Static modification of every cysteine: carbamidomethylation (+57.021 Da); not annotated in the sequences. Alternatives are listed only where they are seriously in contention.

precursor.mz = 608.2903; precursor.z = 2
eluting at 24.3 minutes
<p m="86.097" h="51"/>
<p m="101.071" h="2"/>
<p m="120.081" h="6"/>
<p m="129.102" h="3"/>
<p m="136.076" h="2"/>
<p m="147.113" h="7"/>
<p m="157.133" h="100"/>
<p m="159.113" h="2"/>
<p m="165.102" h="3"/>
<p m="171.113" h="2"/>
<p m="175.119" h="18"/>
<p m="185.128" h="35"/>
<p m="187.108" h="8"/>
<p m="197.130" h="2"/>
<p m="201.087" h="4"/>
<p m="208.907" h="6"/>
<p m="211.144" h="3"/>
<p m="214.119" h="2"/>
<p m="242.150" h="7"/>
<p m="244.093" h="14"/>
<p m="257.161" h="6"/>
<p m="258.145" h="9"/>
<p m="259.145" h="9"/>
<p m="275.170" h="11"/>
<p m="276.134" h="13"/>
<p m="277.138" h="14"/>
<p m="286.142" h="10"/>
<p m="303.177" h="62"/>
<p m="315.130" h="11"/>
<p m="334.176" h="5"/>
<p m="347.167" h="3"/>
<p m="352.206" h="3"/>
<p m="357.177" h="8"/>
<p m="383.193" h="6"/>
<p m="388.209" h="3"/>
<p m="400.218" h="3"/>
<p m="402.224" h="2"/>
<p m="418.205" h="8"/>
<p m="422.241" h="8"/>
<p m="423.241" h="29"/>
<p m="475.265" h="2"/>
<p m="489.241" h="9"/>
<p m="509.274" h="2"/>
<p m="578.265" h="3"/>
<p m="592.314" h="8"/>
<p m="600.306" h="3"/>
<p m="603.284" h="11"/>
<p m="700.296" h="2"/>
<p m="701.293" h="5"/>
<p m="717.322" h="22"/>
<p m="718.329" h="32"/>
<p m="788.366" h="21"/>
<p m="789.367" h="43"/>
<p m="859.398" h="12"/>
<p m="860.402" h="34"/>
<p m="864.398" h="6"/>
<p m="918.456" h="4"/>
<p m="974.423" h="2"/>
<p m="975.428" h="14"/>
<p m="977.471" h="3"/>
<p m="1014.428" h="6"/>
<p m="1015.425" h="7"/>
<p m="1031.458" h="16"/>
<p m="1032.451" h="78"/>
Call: ALGDAANNADQR - 99%
Elemental formula: C47H78N18O20
Mass error: +1.7 ppm
Explained intensity: 52%
Source protein: Cytochrome bc1 complex cytochrome b subunit (RAM_11220, A0A9R0U7I0)
Protein positions: 17-28
Measured neutral mass: 1214.566 Da
Stretches of unproven order: A1-L2
Fragment assignments:
<p m="86.097" h="51"/> "imm L/I"
<p m="101.071" h="2"/> "imm Q"
<p m="120.081" h="6"/> "?"
<p m="129.102" h="3"/> "?"
<p m="136.076" h="2"/> "?"
<p m="147.113" h="7"/> "?"
<p m="157.133" h="100"/> "a2+"
<p m="159.113" h="2"/> "?"
<p m="165.102" h="3"/> "?"
<p m="171.113" h="2"/> "internal-LG"
<p m="175.119" h="18"/> "y1+"
<p m="185.128" h="35"/> "b2+"
<p m="187.108" h="8"/> "?"
<p m="197.130" h="2"/> "?"
<p m="201.087" h="4"/> "?"
<p m="208.907" h="6"/> "?"
<p m="211.144" h="3"/> "?"
<p m="214.119" h="2"/> "?"
<p m="242.150" h="7"/> "b3+"
<p m="244.093" h="14"/> "internal-DQ"
<p m="257.161" h="6"/> "?"
<p m="258.145" h="9"/> "?"
<p m="259.145" h="9"/> "?"
<p m="275.170" h="11"/> "?"
<p m="276.134" h="13"/> "?"
<p m="277.138" h="14"/> "?"
<p m="286.142" h="10"/> "internal-LGD"
<p m="303.177" h="62"/> "y2+"
<p m="315.130" h="11"/> "internal-ADQ"
<p m="334.176" h="5"/> "?"
<p m="347.167" h="3"/> "?"
<p m="352.206" h="3"/> "?"
<p m="357.177" h="8"/> "b4+"
<p m="383.193" h="6"/> "?"
<p m="388.209" h="3"/> "?"
<p m="400.218" h="3"/> "?"
<p m="402.224" h="2"/> "?"
<p m="418.205" h="8"/> "y3+"
<p m="422.241" h="8"/> "?"
<p m="423.241" h="29"/> "?"
<p m="475.265" h="2"/> "?"
<p m="489.241" h="9"/> "y4+"
<p m="509.274" h="2"/> "?"
<p m="578.265" h="3"/> "?"
<p m="592.314" h="8"/> "?"
<p m="600.306" h="3"/> "?"
<p m="603.284" h="11"/> "y5+"
<p m="700.296" h="2"/> "y6-NH3+"
<p m="701.293" h="5"/> "?"
<p m="717.322" h="22"/> "y6+"
<p m="718.329" h="32"/> "?"
<p m="788.366" h="21"/> "y7+"
<p m="789.367" h="43"/> "?"
<p m="859.398" h="12"/> "y8+"
<p m="860.402" h="34"/> "?"
<p m="864.398" h="6"/> "?"
<p m="918.456" h="4"/> "?"
<p m="974.423" h="2"/> "y9+"
<p m="975.428" h="14"/> "?"
<p m="977.471" h="3"/> "?"
<p m="1014.428" h="6"/> "y10-NH3+"
<p m="1015.425" h="7"/> "y10-NH3+ isotope"
<p m="1031.458" h="16"/> "y10+"
<p m="1032.451" h="78"/> "?"

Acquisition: The sample material stems from Amycolatopsis mediterranei S699. Sample details: material: cells. Digestion was done with trypsin. Acquisition was done on Q Exactive.